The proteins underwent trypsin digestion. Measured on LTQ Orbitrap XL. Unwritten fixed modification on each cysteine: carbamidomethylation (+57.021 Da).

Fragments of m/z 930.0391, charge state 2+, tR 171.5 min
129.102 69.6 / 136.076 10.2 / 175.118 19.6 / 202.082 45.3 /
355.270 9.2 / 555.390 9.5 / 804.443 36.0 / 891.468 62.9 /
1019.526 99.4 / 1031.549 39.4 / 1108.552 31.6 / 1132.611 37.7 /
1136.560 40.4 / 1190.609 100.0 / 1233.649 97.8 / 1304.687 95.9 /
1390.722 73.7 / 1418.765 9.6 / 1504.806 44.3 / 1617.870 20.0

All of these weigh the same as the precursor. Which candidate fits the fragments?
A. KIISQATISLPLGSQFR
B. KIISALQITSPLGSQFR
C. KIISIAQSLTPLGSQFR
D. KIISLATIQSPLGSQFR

Answer: D
Matching the b and y ions to the spectrum gives 5 for A, 7 for B, 8 for C and 11 for D.

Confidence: high
Fragment assignments: 175.118 y1, 804.443 y7, 891.468 y8, 1019.526 y9, 1132.611 y10, 1233.649 y11, 1304.687 y12, 1504.806 y14, 1617.870 y15, 355.270 b3, 555.390 b5